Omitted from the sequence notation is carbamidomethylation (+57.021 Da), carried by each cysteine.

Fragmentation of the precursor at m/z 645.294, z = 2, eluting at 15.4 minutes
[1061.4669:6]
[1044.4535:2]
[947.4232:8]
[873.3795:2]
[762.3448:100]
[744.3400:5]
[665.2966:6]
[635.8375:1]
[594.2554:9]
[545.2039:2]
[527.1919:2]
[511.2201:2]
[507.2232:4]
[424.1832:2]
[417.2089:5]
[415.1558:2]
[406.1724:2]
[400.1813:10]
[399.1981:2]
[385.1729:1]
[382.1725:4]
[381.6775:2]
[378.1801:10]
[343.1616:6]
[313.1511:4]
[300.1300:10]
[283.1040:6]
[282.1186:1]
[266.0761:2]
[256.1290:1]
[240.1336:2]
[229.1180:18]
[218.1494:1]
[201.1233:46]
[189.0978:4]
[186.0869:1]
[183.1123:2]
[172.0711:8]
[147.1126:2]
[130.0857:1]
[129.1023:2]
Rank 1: DLNGQPASECAK
Chance of being right: 99%
Could also be: n/a
Formula: C51H84N16O21S | Explained intensity: 87% | Backbone bonds with an ion: 10 of 11 | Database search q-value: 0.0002 | Observed mass: 1288.573 Da | Residues the ladder does not order: D1-L2
Assigned peaks:
  762.34 y7
  201.12 a2
  229.12 b2
  400.18 b4
  300.13 internal-NGQ
  378.18 y3
  594.26 y5
  947.42 y9
  172.07 internal-NG
  1061.47 y10
  343.16 b3
  665.30 y6
  744.34 y7-H2O
  382.17 b4-H2O
  507.22 y4
  381.68 y7^2+
  873.38 y8-NH3
  147.11 y1
  129.10 y1-H2O
  545.20 internal-PASEC
  130.09 y1-NH3
  186.09 internal-GQ
  385.17 internal-PASE
  256.13 internal-PAS
  218.15 y2

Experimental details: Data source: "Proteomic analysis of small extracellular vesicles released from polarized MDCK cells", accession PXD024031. This one is from Canis lupus familiaris. Sample conditions: strain: MDCK; material: small extracellular vesicles (100,000 g pellet) from conditioned medium; medium: culture medium without fetal bovine serum. Proteins were proteolysed with trypsin. Instrument used: Q Exactive.